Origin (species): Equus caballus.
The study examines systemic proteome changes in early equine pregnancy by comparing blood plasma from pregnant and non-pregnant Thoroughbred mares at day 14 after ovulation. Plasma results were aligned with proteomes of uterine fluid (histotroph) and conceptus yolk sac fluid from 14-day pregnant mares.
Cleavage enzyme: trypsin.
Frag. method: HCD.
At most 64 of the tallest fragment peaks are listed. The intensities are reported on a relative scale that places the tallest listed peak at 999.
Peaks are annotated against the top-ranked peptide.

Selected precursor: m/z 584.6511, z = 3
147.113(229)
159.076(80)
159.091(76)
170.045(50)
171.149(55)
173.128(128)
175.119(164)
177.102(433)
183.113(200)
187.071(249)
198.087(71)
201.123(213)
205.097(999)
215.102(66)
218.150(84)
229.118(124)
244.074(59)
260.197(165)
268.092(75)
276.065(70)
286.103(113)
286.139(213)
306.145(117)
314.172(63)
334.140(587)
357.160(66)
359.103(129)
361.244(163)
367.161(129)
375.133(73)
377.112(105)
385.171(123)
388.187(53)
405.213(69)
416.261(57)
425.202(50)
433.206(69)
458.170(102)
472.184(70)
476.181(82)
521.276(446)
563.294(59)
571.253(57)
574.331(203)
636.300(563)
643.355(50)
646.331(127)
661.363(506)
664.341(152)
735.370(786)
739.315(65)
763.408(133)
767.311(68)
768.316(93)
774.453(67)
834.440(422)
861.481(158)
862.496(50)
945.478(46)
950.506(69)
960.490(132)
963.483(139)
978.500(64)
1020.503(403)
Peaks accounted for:
661.363 → y7
574.331 → y6
175.119 → y1
861.481 → y9
664.341 → b6
763.408 → b7
960.490 → b9-H2O
646.331 → b6-H2O
950.506 → a9
774.453 → y8
978.500 → b9
563.294 → b5
416.261 → y4
643.355 → y7-H2O
Shortlist:
  SGRYVTVQSISGTGALR 99%
PTMs: none | Chemical formula: C74H126N24O25 | Calculated monoisotopic mass: 1750.9326 Da | Mass error: -0.6 ppm | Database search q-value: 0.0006 | From protein: Aspartate aminotransferase, mitochondrial (GOT2, P08907) | Position in protein: 94-110 | Order taken from the database: S1-V5, G12-T13, G14-L16